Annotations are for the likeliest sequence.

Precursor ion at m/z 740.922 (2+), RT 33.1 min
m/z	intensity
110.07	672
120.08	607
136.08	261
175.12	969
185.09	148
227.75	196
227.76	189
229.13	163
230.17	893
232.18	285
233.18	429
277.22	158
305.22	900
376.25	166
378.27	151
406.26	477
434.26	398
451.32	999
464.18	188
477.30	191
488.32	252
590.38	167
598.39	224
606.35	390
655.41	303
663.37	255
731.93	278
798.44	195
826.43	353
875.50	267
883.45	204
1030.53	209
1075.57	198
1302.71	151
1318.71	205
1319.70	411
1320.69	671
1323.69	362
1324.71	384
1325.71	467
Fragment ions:
y1 451.32
y2 598.39
y3 655.41
y5 875.50
y7 1075.57
b1 406.26
b2 477.30
b3 606.35
b4 663.37
b5 826.43
b6 883.45
b7 1030.53
a1 378.27
a5 798.44
F immonium 120.08
Y immonium 136.08
cleaved tag 305.22
Proposed sequence: [+304.2071]-TAEGYGFK[+304.2071]
Reliability: 90%
Elemental formula: C56[13C]14H107N11[15N]4O19; Monoisotopic mass: 1479.8219 Da; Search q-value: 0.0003; Taxon: Homo sapiens; Order taken from the database: none

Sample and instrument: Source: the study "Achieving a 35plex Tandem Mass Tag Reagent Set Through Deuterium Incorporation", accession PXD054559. Sample: Homo sapiens. The sample: material: cells. Protease: trypsin. Fragmentation technique: HCD.